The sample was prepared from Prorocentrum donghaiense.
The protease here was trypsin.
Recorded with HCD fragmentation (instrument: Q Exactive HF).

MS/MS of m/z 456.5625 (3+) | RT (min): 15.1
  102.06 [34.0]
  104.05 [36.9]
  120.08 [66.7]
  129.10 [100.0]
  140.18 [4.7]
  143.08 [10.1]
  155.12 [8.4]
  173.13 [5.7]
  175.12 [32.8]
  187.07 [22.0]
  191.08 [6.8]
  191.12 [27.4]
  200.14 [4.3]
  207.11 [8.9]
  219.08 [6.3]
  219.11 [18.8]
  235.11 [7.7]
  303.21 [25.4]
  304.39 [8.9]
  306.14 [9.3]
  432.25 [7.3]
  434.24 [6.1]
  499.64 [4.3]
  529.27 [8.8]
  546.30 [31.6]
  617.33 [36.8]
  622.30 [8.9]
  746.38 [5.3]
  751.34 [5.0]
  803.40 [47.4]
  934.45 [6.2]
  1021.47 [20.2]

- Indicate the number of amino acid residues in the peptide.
  The peptide has 12 residues.

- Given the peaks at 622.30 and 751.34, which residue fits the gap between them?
  The gap is 129.04, which matches glutamate (E), residue mass 129.04.

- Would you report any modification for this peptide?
  No, there is none to report.

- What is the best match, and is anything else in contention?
  KAFSMGEANEKR
Probability correct: 99%

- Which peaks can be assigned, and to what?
  102.06 → E immonium
104.05 → M immonium
120.08 → F immonium
175.12 → y1
187.07 → internal GE
191.08 → internal SM-CO
191.12 → internal AF-CO
200.14 → b2
207.11 → internal FS-CO
219.08 → internal SM
219.11 → internal AF
235.11 → internal FS
303.21 → y2
306.14 → internal AFS
432.25 → y3
434.24 → b4
529.27 → y4-NH3
546.30 → y4
617.33 → y5
622.30 → b6
746.38 → y6
751.34 → b7
803.40 → y7
934.45 → y8
1021.47 → y9

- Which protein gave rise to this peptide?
  DUF1015 domain-containing protein (PCOR1329_LOCUS28340, A0ABN9SCJ4, Prorocentrum cordatum), residues 455 to 466 (shared; other genes: 4).